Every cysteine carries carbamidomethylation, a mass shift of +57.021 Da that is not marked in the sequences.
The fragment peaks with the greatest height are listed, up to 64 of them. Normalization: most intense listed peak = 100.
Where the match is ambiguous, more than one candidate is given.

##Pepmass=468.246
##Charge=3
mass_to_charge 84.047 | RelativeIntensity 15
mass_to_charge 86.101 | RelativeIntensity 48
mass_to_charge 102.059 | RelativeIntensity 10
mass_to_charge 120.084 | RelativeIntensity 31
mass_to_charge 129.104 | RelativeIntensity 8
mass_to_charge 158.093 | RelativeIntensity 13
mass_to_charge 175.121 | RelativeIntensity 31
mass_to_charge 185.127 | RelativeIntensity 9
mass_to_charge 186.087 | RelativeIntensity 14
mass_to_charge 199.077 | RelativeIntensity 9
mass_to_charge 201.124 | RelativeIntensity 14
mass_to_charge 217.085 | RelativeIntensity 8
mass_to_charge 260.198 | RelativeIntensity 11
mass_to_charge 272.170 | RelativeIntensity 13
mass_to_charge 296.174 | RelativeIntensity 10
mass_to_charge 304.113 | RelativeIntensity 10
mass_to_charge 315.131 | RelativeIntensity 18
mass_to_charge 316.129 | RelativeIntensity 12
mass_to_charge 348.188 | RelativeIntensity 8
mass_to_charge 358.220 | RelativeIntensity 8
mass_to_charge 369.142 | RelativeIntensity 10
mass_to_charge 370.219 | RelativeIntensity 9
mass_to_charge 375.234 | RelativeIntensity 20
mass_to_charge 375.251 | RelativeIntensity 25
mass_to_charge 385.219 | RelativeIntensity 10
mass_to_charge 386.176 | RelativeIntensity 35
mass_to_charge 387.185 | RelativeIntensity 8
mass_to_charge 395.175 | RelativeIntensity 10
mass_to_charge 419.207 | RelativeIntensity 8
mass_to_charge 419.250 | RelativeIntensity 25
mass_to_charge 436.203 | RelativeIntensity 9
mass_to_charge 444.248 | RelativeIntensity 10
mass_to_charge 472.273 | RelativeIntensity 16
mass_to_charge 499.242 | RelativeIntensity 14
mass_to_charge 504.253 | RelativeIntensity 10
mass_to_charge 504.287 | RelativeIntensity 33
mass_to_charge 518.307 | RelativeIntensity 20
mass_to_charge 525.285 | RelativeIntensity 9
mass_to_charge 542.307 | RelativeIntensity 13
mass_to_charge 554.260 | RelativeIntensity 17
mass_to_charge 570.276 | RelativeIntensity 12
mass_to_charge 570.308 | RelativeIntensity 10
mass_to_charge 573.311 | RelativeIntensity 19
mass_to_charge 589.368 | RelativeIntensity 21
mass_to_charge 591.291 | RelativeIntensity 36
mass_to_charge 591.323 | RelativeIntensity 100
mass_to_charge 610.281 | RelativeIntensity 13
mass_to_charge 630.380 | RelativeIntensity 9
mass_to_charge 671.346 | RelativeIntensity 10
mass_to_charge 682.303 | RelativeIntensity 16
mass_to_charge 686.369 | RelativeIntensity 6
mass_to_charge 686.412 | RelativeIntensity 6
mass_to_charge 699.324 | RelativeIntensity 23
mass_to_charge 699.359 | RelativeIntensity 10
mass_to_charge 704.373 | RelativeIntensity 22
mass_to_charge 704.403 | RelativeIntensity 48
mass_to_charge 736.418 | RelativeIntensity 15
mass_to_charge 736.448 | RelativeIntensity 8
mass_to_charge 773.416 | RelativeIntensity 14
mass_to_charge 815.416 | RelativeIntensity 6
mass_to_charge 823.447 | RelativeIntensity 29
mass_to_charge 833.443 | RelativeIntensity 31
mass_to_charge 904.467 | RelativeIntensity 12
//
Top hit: NAEALAELSESLR
Probability: 0.99
Mods: none | Chemical formula: C58H99N17O23 | Theoretical neutral mass: 1401.7100 Da | Matched intensity: 28% | Protein match: Probable E3 ubiquitin-protein ligase IRF2BPL (IRF2BPL, Q9H1B7) | Protein positions: 350-362
Marked peaks: 175.121 y1 +R; 375.234 y3 +SL; 504.287 y4 +E; 704.403 y6 +LS; 833.443 y7 +E; 904.467 y8 +A; 186.087 b2 +NA; 315.131 b3 +E; 499.242 b5 +AL; 699.324 b7 +AE; 815.416 y7-H2O; 369.142 b4-NH3; 682.303 b7-NH3; 158.093 a2; 304.113 internal SES

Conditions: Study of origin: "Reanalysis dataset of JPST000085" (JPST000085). This sample is of Homo sapiens origin. Deep single-shot proteome profiling of a human induced pluripotent stem cell line using a two-meter monolithic silica C18 capillary column without prefractionation. There are no experimental groups; runs appear to be repeated analyses of three samples. Sample conditions: strain: 585A1 induced pluripotent stem cell line; material: cells. Proteins were subjected to digestion with trypsin. Instrument: TripleTOF 5600.